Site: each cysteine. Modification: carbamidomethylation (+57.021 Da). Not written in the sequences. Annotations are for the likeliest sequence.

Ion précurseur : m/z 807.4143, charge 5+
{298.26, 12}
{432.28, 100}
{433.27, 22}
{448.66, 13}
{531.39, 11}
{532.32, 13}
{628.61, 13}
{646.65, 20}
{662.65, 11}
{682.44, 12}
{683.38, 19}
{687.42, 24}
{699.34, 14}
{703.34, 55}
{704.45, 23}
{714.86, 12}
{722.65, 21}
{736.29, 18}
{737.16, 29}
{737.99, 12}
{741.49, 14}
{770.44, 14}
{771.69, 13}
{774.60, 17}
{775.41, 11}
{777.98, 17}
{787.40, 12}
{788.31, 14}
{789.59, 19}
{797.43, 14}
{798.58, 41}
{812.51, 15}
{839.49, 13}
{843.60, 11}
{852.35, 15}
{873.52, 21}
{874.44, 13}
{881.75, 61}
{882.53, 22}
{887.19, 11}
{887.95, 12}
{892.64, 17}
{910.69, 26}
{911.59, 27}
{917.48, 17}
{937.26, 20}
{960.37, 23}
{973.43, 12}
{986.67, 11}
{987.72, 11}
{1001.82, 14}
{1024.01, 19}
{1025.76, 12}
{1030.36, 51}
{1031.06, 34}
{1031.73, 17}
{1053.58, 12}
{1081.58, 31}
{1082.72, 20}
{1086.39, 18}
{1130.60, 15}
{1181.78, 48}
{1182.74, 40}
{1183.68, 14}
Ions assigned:
881.75 → y14^2
699.34 → b6
770.44 → b7 +A
917.48 → b8 +F
737.16 → b13^2
787.40 → b14^2 +T
937.26 → b17^2 +EAV
987.72 → b18^2 +T
1030.36 → y17^2 or b9
Leading candidate: IRQ[+0.9840]DNAAFLSQNITEAVTPTVPEGYVHVYHQYTIR with an M+1 precursor
Assignment confidence: 0.60
Could also be: none found
Observed mass: 4032.035 Da (M+1 peak)

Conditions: In terms of species, the sample is from Cutibacterium granulosum DSM 20700. Enzymatic digestion was performed using trypsin. Fragmentation: CID; instrument: Orbitrap Fusion Lumos. Fragment m/z values are accurate only to about 0.5.